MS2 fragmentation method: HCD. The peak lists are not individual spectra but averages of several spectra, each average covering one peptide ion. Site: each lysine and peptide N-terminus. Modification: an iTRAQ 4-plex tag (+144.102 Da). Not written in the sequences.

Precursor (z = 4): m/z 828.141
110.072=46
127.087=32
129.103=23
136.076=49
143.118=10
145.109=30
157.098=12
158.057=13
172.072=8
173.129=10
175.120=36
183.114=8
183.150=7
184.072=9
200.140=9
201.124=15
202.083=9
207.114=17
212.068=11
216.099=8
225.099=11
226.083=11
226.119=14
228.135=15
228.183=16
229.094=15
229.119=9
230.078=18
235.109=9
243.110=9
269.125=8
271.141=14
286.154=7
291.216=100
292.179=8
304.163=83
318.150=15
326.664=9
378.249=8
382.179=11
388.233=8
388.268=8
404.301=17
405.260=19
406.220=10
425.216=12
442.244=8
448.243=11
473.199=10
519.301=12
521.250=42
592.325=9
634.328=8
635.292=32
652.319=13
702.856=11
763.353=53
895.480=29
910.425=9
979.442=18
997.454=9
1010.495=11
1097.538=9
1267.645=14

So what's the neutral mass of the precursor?
First m/z − 1.00728, then × 4: 3308.535 Da.

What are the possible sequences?
FNDNQFSFFGIDNQSHGLSDGFKDER
Confidence in the match: almost certain
Not ruled out: n/a

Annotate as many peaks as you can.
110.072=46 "Imm-H"
127.087=32 "?"
129.103=23 "?"
136.076=49 "?"
143.118=10 "?"
145.109=30 "whole tag"
157.098=12 "?"
158.057=13 "?"
172.072=8 "?"
173.129=10 "?"
175.120=36 "y1"
183.114=8 "?"
183.150=7 "?"
184.072=9 "?"
200.140=9 "?"
201.124=15 "?"
202.083=9 "?"
207.114=17 "?"
212.068=11 "?"
216.099=8 "?"
225.099=11 "?"
226.083=11 "?"
226.119=14 "?"
228.135=15 "?"
228.183=16 "?"
229.094=15 "?"
229.119=9 "?"
230.078=18 "?"
235.109=9 "?"
243.110=9 "?"
269.125=8 "?"
271.141=14 "?"
286.154=7 "y2-H2O"
291.216=100 "?"
292.179=8 "b1"
304.163=83 "y2"
318.150=15 "?"
326.664=9 "?"
378.249=8 "?"
382.179=11 "int FSF"
388.233=8 "?"
388.268=8 "?"
404.301=17 "?"
405.260=19 "?"
406.220=10 "b2"
425.216=12 "?"
442.244=8 "?"
448.243=11 "y6++"
473.199=10 "?"
519.301=12 "?"
521.250=42 "b3"
592.325=9 "int DGFK"
634.328=8 "y10++"
635.292=32 "b4"
652.319=13 "?"
702.856=11 "y11++"
763.353=53 "b5"
895.480=29 "y6"
910.425=9 "b6"
979.442=18 "b7-H2O"
997.454=9 "b7"
1010.495=11 "?"
1097.538=9 "y8"
1267.645=14 "y10"